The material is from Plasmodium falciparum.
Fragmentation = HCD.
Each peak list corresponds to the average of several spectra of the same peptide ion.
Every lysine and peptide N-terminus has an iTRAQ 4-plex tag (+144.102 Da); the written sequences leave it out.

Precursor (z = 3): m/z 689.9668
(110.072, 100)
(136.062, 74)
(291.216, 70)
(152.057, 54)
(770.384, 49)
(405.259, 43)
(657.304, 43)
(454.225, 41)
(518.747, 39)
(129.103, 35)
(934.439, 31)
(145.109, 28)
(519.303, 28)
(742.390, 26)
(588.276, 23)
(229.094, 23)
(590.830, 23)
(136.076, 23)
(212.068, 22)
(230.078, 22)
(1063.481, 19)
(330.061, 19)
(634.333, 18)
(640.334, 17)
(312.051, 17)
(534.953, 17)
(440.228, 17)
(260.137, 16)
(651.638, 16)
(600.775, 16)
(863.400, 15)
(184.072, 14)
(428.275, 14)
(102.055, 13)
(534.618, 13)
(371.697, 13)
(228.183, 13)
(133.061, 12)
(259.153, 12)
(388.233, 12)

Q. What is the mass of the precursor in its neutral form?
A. Applying (m/z − 1.00728) × 3 yields 2066.879 Da.

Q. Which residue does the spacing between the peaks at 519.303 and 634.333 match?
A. The gap amounts to 115.030; the matching residue is aspartate (D) at residue mass 115.027.

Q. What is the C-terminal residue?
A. K, lysine.

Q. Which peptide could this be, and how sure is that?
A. DVNDS(+79.97)IHEANDDNNK
Assignment confidence: secure

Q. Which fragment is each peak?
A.
ion	m/z
y(1)+	291.216
y(2)+	405.259
y(3)+	519.303
y(4)+	634.333
y(6)+	863.400
y(7)+	934.439
y(8)+	1063.481
y(9)++	600.775
b(1)+	260.137
b(4)+	588.276
y(2)-NH3+	388.233
b(6)-H3PO4+	770.384
b(7)-H3PO4++	454.225
b(8)-H3PO4++	518.747
internal-NN	229.094
internal-ND	230.078
immonium E	102.055
immonium H	110.072
cleaved tag	145.109

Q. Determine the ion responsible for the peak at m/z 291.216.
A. Ion: y(1)+. m/z: 291.216. Corresponds to the last residue (K), charge 1+.

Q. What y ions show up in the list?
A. y1, y2, y3, y4, y6, y7, y8 and y9.